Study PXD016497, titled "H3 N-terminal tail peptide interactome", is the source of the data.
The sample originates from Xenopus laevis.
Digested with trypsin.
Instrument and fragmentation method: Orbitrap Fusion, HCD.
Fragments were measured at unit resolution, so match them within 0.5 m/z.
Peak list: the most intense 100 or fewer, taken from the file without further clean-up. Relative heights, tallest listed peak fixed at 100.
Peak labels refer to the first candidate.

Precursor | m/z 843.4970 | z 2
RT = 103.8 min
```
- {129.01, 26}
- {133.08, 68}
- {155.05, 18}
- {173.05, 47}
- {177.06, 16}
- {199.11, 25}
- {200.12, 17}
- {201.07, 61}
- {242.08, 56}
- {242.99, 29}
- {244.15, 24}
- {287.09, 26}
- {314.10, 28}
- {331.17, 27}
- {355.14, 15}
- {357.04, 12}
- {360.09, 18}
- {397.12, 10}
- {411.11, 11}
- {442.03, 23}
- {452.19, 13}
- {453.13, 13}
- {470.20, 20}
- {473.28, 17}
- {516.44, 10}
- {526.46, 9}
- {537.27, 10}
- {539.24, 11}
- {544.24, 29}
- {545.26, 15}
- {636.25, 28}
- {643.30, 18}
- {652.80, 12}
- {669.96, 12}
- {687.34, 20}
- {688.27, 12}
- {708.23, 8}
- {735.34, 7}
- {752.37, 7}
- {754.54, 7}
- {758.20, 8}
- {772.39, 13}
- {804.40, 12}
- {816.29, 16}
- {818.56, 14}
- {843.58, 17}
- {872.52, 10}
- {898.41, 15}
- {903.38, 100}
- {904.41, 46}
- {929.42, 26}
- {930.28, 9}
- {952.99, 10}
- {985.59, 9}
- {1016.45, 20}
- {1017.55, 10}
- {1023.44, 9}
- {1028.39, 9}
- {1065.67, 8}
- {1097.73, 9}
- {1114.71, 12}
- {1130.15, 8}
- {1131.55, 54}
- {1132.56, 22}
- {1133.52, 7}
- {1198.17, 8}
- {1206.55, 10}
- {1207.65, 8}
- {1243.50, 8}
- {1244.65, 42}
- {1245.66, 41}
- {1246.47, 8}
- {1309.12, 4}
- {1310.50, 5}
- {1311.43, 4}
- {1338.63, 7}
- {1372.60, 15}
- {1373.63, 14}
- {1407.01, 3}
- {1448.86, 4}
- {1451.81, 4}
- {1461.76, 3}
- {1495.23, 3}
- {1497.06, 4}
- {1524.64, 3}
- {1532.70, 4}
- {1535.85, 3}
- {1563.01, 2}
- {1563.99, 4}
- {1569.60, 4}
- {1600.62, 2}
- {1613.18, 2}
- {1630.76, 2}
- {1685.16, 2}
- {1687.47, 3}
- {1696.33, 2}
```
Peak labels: 129.01 -> y1-H2O; 173.05 -> a2; 201.07 -> b2; 314.10 -> b3; 360.09 -> y3; 442.03 -> b4; 452.19 -> y8^2; 473.28 -> y4; 537.27 -> b5-H2O; 636.25 -> y5; 687.34 -> y12^2; 735.34 -> y6; 903.38 -> y8; 904.41 -> y8 13C; 1016.45 -> y9; 1017.55 -> y9 13C; 1131.55 -> y10; 1132.56 -> y10 13C; 1244.65 -> y11; 1372.60 -> y12; 1373.63 -> y12 13C
Call: SLLQLDLPAVYLVNK
Conf.: 99%
Modified residues: none; Formula: C79H132N18O22; Monoisotopic mass: 1684.9764 Da; Mass error: +1.8 ppm; Explained intensity: 40%; Bond coverage: 10 of 14; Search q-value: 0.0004